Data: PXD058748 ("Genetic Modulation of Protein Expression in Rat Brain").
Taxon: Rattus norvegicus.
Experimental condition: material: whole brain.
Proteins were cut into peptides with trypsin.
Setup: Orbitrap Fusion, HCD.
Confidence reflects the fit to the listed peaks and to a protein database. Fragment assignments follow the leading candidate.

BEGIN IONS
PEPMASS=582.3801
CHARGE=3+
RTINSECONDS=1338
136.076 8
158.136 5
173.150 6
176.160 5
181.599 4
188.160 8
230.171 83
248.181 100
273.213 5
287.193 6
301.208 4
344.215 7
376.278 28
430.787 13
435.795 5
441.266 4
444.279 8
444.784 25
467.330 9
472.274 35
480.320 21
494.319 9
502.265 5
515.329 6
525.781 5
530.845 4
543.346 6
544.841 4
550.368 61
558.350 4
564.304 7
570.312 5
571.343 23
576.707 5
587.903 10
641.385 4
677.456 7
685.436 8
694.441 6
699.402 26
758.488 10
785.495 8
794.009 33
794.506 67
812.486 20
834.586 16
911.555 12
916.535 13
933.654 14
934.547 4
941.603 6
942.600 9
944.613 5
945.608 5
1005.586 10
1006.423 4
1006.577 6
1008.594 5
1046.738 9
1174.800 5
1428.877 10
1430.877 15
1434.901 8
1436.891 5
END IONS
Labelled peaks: 376.278 = y1 | 834.586 = y3 | 933.654 = y4 | 467.330 = y4++ | 1046.738 = y5 | 1174.800 = y6 | 587.903 = y6++ | 287.193 = b1 | 344.215 = b2 | 472.274 = b3 | 571.343 = b4 | 699.402 = b5 | 812.486 = b6 | 911.555 = b7 | 685.436 = b9++ | 444.279 = a3 | 543.346 = a4 | 576.707 = prec-NH3+++ | 230.171 = whole tag
Suggested sequence: (tmt)-GGQVQIVTK(tmt)K(tmt)
Estimated confidence: 99%
Elemental formula: C70[13C]12H144N17[15N]3O20
Precursor mass error: +0.3 ppm
Matched intensity: 37%
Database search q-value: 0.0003
Measured neutral mass: 1744.118 Da
Residues whose order the peaks leave open: T8-K9